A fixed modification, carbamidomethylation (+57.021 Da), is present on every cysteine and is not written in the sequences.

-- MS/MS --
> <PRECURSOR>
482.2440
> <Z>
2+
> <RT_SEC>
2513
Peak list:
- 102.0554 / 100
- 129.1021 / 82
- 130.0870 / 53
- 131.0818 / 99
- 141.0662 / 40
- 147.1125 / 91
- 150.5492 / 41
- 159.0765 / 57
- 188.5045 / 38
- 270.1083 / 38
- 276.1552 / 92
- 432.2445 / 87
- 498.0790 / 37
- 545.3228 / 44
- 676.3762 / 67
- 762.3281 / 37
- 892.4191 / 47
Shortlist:
- ASEMLGVEK: 99%
Formula: C40H70N10O15S
Monoisotopic mass: 962.4743 Da
Bond coverage: 4 of 8
Observed mass: 962.473 Da
Stretches of unproven order: A1-S2, E3-L5, G6-V7
Peak labels: 147.1125 = y1 +K, 276.1552 = y2 +E, 432.2445 = y4 +GV, 159.0765 = b2 +AS, 129.1021 = y1-H2O, 130.0870 = y1-NH3, 141.0662 = b2-H2O, 270.1083 = b3-H2O, 131.0818 = a2, 102.0554 = immonium E

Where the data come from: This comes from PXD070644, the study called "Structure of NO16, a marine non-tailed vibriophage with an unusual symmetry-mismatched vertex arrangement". Organisms in this study: Vibrio anguillarum and Elsinorevirus NO16. Sample conditions: strain: NO16; material: purified virions; extract: S-Trap trypsin digestion; genome: MH730557. enzyme=trypsin. Fragmentation was carried out by HCD, with Orbitrap Exploris 240 as the instrument.